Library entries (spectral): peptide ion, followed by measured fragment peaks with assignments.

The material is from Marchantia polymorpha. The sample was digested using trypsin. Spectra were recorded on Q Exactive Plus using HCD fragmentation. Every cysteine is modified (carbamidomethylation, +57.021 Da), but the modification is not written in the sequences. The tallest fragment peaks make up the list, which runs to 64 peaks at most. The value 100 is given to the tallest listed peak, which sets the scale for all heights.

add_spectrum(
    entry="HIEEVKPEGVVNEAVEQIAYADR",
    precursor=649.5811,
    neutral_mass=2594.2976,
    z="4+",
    ms2={101.071: (13.6, "Imm-Q"), 102.055: (22.9, "Imm-E"), 110.071: (9.8, "Imm-H"), 117.498: 5.1, 120.081: 7.5, 129.065: 9.0, 129.102: 5.9, 131.118: 25.5, 136.075: (9.2, "Imm-Y"), 175.118: (29.8, "y1"), 201.122: (5.3, "int(EV-CO)"), 214.155: (8.6, "int(QI-CO)"), 223.155: (13.3, "a2"), 225.123: 15.8, 227.102: (5.0, "int(PE)"), 229.118: (9.8, "int(EV)"), 240.097: (14.5, "int(EQ-H2O)"), 242.149: (53.0, "int(QI)"), 244.092: (7.4, "int(NE)"), 251.149: (25.6, "b2"), 258.108: (12.3, "int(EQ)"), 290.145: (6.5, "y2"), 313.186: (18.2, "int(VVN)"), 315.129: (6.2, "int(NEA)"), 361.182: (19.4, "y3"), 383.192: (4.9, "int(PEGV)"), 393.223: 5.0, 409.710: (4.9, "y7-H2O++"), 487.582: (9.6, "b13+++"), 509.235: (7.2, "b4"), 522.266: 6.9, 524.245: (47.1, "y4"), 559.797: (11.1, "b10++"), 584.264: 13.5, 595.281: (96.3, "y5"), 608.302: (26.7, "b5"), 609.324: (16.6, "b11++"), 657.836: (7.5, "b12-NH3++"), 666.349: (19.0, "b12++"), 669.334: 13.7, 708.364: (44.1, "y6"), 716.861: 7.9, 722.360: (8.6, "b13-NH3++"), 730.870: (47.4, "b13++"), 736.402: (5.8, "b6"), 752.393: 7.7, 757.382: (5.5, "b14-H2O++"), 757.880: (14.1, "b14-NH3++"), 766.388: (73.1, "b14++"), 800.372: 16.3, 807.418: 5.2, 815.922: (25.8, "b15++"), 819.397: (8.2, "y7-NH3"), 836.422: (28.1, "y7"), 880.448: (12.0, "b16++"), 915.399: 20.6, 924.468: 5.0, 944.475: (9.8, "b17++"), 965.464: (27.8, "y8"), 986.433: 28.5, 1057.474: 100.0, 1064.545: 8.3, 1168.507: 8.8, 1217.637: 4.8}
)
Est. probability: 99%

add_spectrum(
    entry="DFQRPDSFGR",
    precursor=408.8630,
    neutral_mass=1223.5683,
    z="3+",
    ms2={101.071: (5.9, "Imm-Q"), 102.055: 1.4, 103.054: 1.3, 112.087: (4.0, "Imm-R-NH3"), 115.086: 1.3, 116.071: 1.4, 120.081: (44.2, "Imm-F"), 129.102: 2.6, 130.065: 5.7, 131.049: 1.6, 136.075: 1.3, 143.118: 1.6, 158.092: (4.0, "y1-NH3"), 172.075: 3.2, 172.108: 1.6, 175.086: 14.6, 175.118: (6.9, "y1"), 189.102: 1.3, 190.086: 2.5, 200.070: 2.7, 207.113: 1.5, 213.086: (1.7, "int(PD)"), 215.113: (4.2, "y2-NH3"), 217.097: 7.1, 218.081: 1.8, 232.140: (9.8, "y2"), 235.083: 2.1, 235.107: (74.8, "a2"), 235.132: 1.2, 245.091: (3.6, "b2-H2O"), 251.114: 2.5, 263.101: (4.2, "b2"), 268.140: 11.4, 285.165: (6.1, "int(QR)"), 300.119: (1.4, "int(PDS)"), 330.661: (1.2, "y6-H2O++"), 339.664: (4.5, "y6++"), 340.162: 1.2, 362.180: (1.4, "y3-NH3"), 369.186: (1.6, "int(RPD)"), 379.207: (7.1, "y3"), 388.190: 2.9, 397.185: 2.0, 417.713: (25.8, "y7++"), 456.209: 1.2, 464.221: 5.1, 466.239: (20.4, "y4"), 472.736: (13.4, "y8-H2O++"), 473.230: (34.6, "y8-NH3++"), 473.299: 1.8, 480.219: 2.8, 481.742: (100.0, "y8++"), 497.244: (6.8, "int(QRPD)"), 537.760: 2.7, 555.277: (8.0, "y9++"), 560.267: 10.2, 581.267: (5.5, "y5"), 584.272: 1.4, 587.339: 1.9, 660.303: (1.9, "y6-H2O"), 678.318: (21.6, "y6"), 731.346: 1.5, 788.366: 1.4, 1066.921: 1.2}
)
Est. probability: 99%

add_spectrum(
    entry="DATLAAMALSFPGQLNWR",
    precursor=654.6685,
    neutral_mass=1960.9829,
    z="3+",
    ms2={101.021: 6.5, 101.145: 4.7, 118.553: 5.3, 118.647: 5.6, 120.081: (89.4, "Imm-F"), 136.075: 13.5, 141.095: 4.7, 147.112: 6.9, 155.081: (6.5, "int(PG)"), 159.076: (14.7, "a2"), 175.118: (13.6, "y1"), 183.112: (5.9, "int(LS-H2O)"), 185.128: (6.3, "int(LA)"), 187.071: (12.1, "b2"), 201.122: (8.9, "int(LS)"), 251.111: 5.7, 260.122: (5.0, "a3"), 270.107: (11.9, "b3-H2O"), 274.120: (9.0, "int(AAM)"), 283.139: (8.4, "int(PGQ)"), 288.118: (13.2, "b3"), 312.548: 5.1, 348.897: 7.1, 383.188: (8.3, "b4-H2O"), 427.217: (7.3, "y7-NH3++"), 435.731: (60.9, "y7++"), 472.246: 6.8, 475.515: 7.2, 543.275: (8.2, "b6"), 588.325: (12.7, "y4"), 598.351: 6.5, 656.308: (8.5, "b7-H2O"), 716.376: (6.3, "y5"), 727.339: (11.0, "b8-H2O"), 773.395: (18.4, "y6"), 777.360: 5.8, 870.455: (100.0, "y7"), 900.508: 7.3, 1017.513: (16.0, "y8"), 1067.936: 6.6, 1104.546: (13.4, "y9"), 1130.101: 5.6, 1153.444: 5.0, 1161.668: 5.7, 1890.202: 6.5, 1896.943: 10.3}
)
Est. probability: 99%

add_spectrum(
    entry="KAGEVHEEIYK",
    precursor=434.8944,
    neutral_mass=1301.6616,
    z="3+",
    ms2={101.108: (4.5, "a1"), 102.055: (11.6, "Imm-E"), 110.071: (53.9, "Imm-H"), 129.065: (8.3, "int(AG)"), 129.102: (100.0, "y1-H2O"), 130.086: (48.9, "y1-NH3"), 136.075: (64.9, "Imm-Y"), 147.112: (51.9, "y1"), 155.117: 9.0, 173.128: 13.7, 183.112: (9.8, "b2-NH3"), 187.071: (4.4, "int(GE)"), 237.134: (4.2, "int(VH)"), 258.107: (18.8, "int(AGE)"), 259.089: 6.2, 289.157: 7.7, 292.162: (5.0, "y2-H2O"), 297.671: 4.6, 303.156: (9.0, "b6-NH3++"), 310.175: (34.5, "y2"), 311.668: (7.7, "b6++"), 329.180: 3.8, 367.676: (10.6, "b7-NH3++"), 369.176: (8.8, "b4-NH3"), 372.176: (4.5, "int(EEI)"), 376.189: (8.8, "b7++"), 396.151: (6.4, "int(HEE)"), 409.704: (27.6, "y6++"), 418.198: 5.6, 423.259: (5.6, "y3"), 426.714: 7.1, 429.217: (34.2, "parent-NH3+++"), 432.197: (39.9, "b8-NH3++"), 440.711: (32.1, "b8++"), 459.239: (17.6, "y7++"), 466.237: 4.7, 468.242: (7.7, "b5-NH3"), 474.741: 7.7, 483.255: 8.5, 485.272: (8.7, "b5"), 488.739: (8.1, "b9-NH3++"), 494.235: 6.8, 495.220: (3.6, "int(EVHE)"), 497.252: (7.0, "b9++"), 509.238: (6.5, "int(HEEI)"), 514.757: (5.7, "y8-H2O++"), 552.271: (24.7, "y9++"), 578.781: (5.4, "b10++"), 587.789: (48.0, "y10++"), 608.300: 3.4, 622.326: (4.0, "b6"), 623.273: 6.5, 672.299: 3.6, 681.356: 19.5, 682.349: 7.1, 752.318: 19.6, 794.362: 6.8, 818.403: (21.6, "y6"), 837.403: 4.1, 863.393: (5.5, "b8-NH3"), 865.404: 14.3, 880.420: (7.4, "b8"), 917.464: (3.8, "y7"), 1028.460: 3.6}
)
Est. probability: 99%

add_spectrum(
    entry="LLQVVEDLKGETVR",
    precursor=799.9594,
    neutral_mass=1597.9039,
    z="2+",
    ms2={101.071: (44.3, "Imm-Q"), 102.055: (5.8, "Imm-E"), 110.072: 11.3, 120.081: 11.0, 129.102: 22.7, 130.065: 9.1, 130.086: 5.4, 136.075: 21.0, 147.113: 13.0, 157.134: 11.2, 159.091: 24.4, 175.118: (26.1, "y1"), 185.128: 5.8, 199.107: 7.1, 199.180: (44.1, "a2"), 200.139: (12.5, "int(QV-CO)"), 227.102: 17.0, 227.175: (31.9, "b2"), 228.134: (14.7, "int(QV)"), 242.150: (12.0, "int(LQ)"), 244.108: 7.0, 248.162: 6.1, 272.104: 12.8, 274.187: (7.5, "y2"), 280.111: 17.4, 304.161: 8.1, 308.106: 12.8, 341.218: (9.1, "int(LQV)"), 355.233: (89.1, "b3"), 375.236: (11.9, "y3"), 426.308: (8.8, "a4"), 440.288: (6.0, "int(LQVV)"), 454.301: (33.4, "b4"), 553.373: (7.8, "b5"), 561.298: (41.5, "y5"), 573.310: (15.3, "y10++"), 622.845: (14.4, "y11++"), 677.870: (27.5, "y12-H2O++"), 678.362: (52.0, "y12-NH3++"), 686.874: (60.7, "y12++"), 689.395: (22.7, "y6"), 736.358: 5.4, 736.860: 7.3, 739.270: 8.9, 743.421: (28.6, "y13++"), 790.358: 8.9, 790.850: 8.2, 791.462: 6.6, 796.425: 12.6, 802.477: (23.6, "y7"), 867.453: 12.5, 876.390: 7.4, 902.333: 11.1, 917.504: (39.5, "y8"), 965.432: 9.6, 1001.395: 22.4, 1046.548: (79.9, "y9"), 1047.538: 12.1, 1145.614: (100.0, "y10"), 1192.562: 17.8, 1244.681: (54.4, "y11"), 1291.621: 6.6, 1372.723: 19.2, 1408.675: 6.7}
)
Est. probability: 99%